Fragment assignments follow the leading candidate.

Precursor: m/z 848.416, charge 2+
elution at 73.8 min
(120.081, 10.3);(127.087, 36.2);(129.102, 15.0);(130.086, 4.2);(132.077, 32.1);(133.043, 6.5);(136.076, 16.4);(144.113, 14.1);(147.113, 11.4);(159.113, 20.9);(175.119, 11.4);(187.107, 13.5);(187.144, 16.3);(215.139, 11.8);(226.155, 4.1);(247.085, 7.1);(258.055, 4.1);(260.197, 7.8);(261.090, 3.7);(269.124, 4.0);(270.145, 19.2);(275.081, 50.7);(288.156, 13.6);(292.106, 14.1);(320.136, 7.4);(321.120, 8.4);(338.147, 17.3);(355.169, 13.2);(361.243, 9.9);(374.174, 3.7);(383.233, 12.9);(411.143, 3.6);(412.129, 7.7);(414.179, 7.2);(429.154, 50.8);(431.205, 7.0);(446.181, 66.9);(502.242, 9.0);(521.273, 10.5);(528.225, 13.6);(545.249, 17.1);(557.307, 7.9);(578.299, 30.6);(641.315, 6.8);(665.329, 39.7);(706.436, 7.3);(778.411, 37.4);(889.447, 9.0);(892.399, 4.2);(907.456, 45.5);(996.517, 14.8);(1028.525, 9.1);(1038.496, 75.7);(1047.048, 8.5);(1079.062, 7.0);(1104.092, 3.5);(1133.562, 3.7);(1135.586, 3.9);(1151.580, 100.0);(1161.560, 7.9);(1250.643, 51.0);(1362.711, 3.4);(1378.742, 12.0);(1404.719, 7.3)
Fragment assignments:
- y(1) +K, 147.113
- y(2) +L, 260.197
- y(3) +T, 361.243
- y(4) +C(cam), 521.273
- y(5) +G, 578.299
- y(6) +S, 665.329
- y(7) +L, 778.411
- y(8) +E, 907.456
- y(9) +M, 1038.496
- y(10) +L, 1151.580
- y(11) +V, 1250.643
- b(2) +NC(cam), 275.081
- b(3) +K(carb), 446.181
- b(4) +V, 545.249
- y(1)-H2O, 129.102
- y(1)-NH3, 130.086
- y(8)-H2O, 889.447
- y(10)-H2O, 1133.562
- y(12)-NH3, 1404.719
- b(2)-NH3, 258.055
- b(3)-NH3, 429.154
- b(4)-NH3, 528.225
- a(2), 247.085
- TL-CO internal, 187.144
- TL internal, 215.139
- ME internal, 261.090
- LME internal, 374.174
- C(cam)K(carb)V internal, 431.205
- Imm-C(cam), 133.043
Top hit: NC(cam)K(carb)VLMELSGC(cam)TLK
Estimated probability: 90%
Mods: carbamidomethylation on C2, carbamylation on K3 and carbamidomethylation on C11; Intensity explained: 65%; Backbone bonds with an ion: 12 of 13; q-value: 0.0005

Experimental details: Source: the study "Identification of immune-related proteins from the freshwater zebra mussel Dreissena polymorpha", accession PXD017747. Taxon: Dreissena polymorpha. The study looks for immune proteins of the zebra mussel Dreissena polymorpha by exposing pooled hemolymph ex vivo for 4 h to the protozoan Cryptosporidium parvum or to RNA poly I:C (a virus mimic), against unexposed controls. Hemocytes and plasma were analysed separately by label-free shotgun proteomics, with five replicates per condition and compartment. enzyme=trypsin. The peptides were measured on Q Exactive HF.